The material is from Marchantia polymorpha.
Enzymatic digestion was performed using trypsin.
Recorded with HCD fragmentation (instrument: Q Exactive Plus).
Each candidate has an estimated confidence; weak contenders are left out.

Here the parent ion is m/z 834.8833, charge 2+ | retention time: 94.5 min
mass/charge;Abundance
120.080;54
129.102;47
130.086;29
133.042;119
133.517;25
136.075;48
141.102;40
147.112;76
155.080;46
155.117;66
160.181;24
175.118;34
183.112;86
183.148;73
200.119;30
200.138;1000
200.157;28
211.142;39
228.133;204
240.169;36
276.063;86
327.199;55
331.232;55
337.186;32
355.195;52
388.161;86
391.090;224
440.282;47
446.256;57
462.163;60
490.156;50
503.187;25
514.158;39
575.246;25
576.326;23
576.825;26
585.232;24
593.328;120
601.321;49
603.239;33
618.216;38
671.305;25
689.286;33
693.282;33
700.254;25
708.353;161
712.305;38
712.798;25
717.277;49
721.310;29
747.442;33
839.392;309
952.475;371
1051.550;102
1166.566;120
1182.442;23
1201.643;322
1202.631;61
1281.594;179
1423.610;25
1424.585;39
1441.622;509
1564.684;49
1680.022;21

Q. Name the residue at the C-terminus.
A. Lysine, written K.

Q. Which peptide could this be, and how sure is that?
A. NIC(cam)DDVLMDFDALK
Probability correct: 99%
Could also be: none in contention

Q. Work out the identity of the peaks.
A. 120.080 (imm(F)) | 129.102 (y(1)-H2O) | 130.086 (y(1)-NH3) | 133.042 (imm(C(cam))) | 147.112 (y(1)) | 200.138 (a(2)) | 228.133 (b(2)) | 276.063 (C(cam)D internal) | 331.232 (y(3)) | 388.161 (b(3)) | 391.090 (C(cam)DD internal) | 446.256 (y(4)) | 490.156 (C(cam)DDV internal) | 503.187 (b(4)) | 593.328 (y(5)) | 618.216 (b(5)) | 689.286 (a(6)) | 700.254 (b(6)-NH3) | 708.353 (y(6)) | 712.305 (y(12)-H2O²⁺) | 712.798 (y(12)-NH3²⁺) | 717.277 (b(6)) | 721.310 (y(12)²⁺) | 839.392 (y(7)) | 952.475 (y(8)) | 1051.550 (y(9)) | 1166.566 (y(10)) | 1281.594 (y(11)) | 1423.610 (y(12)-H2O) | 1424.585 (y(12)-NH3) | 1441.622 (y(12))

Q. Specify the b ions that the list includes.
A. b2, b3, b4, b5 and b6.

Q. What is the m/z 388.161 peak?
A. mz=388.161; ion=b(3); description=the first 3 residues (NIC), charge 1+

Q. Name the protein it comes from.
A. NADH dehydrogenase [ubiquinone] flavoprotein 1, mitochondrial (AXG93_977s1130, A0A176WBR8), residues 415 to 428 (not unique: other genes encoding it, 1).

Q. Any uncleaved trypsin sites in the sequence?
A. Count: 0.